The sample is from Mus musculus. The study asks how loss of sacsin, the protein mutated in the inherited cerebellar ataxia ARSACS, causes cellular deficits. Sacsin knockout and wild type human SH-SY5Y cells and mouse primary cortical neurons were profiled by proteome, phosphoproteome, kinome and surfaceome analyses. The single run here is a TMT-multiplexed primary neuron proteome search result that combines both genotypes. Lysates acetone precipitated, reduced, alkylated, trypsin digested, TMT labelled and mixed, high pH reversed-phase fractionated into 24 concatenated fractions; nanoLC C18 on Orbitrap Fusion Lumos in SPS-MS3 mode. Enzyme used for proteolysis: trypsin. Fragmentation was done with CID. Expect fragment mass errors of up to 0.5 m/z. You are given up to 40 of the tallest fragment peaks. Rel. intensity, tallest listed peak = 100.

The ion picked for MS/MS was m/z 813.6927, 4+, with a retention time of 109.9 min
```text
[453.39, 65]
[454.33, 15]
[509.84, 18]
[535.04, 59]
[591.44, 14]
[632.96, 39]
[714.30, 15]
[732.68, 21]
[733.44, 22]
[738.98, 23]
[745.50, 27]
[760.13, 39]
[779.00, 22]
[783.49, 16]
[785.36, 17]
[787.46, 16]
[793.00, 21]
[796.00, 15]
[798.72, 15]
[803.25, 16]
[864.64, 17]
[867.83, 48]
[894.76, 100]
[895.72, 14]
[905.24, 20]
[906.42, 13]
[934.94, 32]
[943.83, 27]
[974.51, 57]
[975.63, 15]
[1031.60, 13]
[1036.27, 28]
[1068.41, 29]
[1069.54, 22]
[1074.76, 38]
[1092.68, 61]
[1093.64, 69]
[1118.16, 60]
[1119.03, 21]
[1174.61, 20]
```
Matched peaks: 714.30 (y6) | 785.36 (y7) | 1068.41 (y10) | 591.44 (y11^2+) | 732.68 (y14^2+) | 867.83 (y16^2+) | 974.51 (y18^2+) | 745.50 (y21^3+) | 632.96 (b5) | 905.24 (b8) | 894.76 (b16^2+) | 1036.27 (b19^2+) | 1092.68 (b20^2+) | 1174.61 (y22^2+ or b11-18) | 906.42 (b8 13C) | 1069.54 (y10 13C)
Best candidate: (+229.16)-AGGAFSNALSSLNVLRPGEIPDAAFIHAAR, 0.90
Precursor error: +0.1 ppm
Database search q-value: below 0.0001
From protein: PAX3- and PAX7-binding protein 1 (Paxbp1, P58501)
Position in protein: 202-231
Protein's organism: Mus musculus
Precursor neutral mass: 3250.742 Da
Order taken from the database: A1-F5, S6-A8, S10-L12, N13-V14, L15-R16, P17-E19, P21-A23, F25-R30